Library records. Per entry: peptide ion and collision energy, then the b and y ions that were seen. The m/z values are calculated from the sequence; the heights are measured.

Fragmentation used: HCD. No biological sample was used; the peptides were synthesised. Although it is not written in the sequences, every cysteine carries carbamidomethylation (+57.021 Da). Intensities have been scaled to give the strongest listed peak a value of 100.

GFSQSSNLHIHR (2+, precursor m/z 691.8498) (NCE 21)
589.8049,100 y10++
312.1779,79 y2
562.3209,51 y4
1071.5217,50 b10
175.1190,43 y1
963.5119,42 y8
425.2619,40 y3
958.4377,40 b9
1208.5807,39 b11
546.2889,29 y9++
876.4799,22 y7
789.4478,17 y6
205.0972,16 b2
821.3788,15 b8
663.3391,11 y11++
675.4049,10 y5
507.2198,9 b5
420.1878,8 b4
1178.6025,8 y10
1091.5704,7 y9
292.1292,7 b3

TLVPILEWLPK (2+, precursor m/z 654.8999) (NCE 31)
215.1390,100 b2
498.2999,31 y8++
244.1656,23 y2
785.4556,12 y6
995.5924,10 y8
314.2074,6 b3
357.2496,4 y3
543.3289,4 y4
898.5397,4 y7
672.3715,3 y5
547.8340,3 y9++
147.1128,2 y1
411.2602,1 b4
449.7735,1 y7++
524.3442,1 b5
766.4709,1 b7
952.5502,1 b8

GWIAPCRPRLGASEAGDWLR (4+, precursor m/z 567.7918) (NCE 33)
675.6864,100 y18+++
637.9917,40 y17+++
244.1080,28 b2
776.3961,20 b14++
474.2823,13 y3
646.3307,12 y5
614.3127,11 y16+++
175.1190,6 y1
589.3093,5 y4
717.3679,5 y6
288.2030,5 y2
711.8748,3 b13++
357.1921,2 b3
714.3731,2 y13++
897.9388,2 b17++
840.4254,1 b16++
668.3588,1 b12++
811.9146,1 b15++
920.9654,1 y16++
428.2292,1 b4
846.4105,1 y7
237.6448,1 y3++
359.1876,1 y6++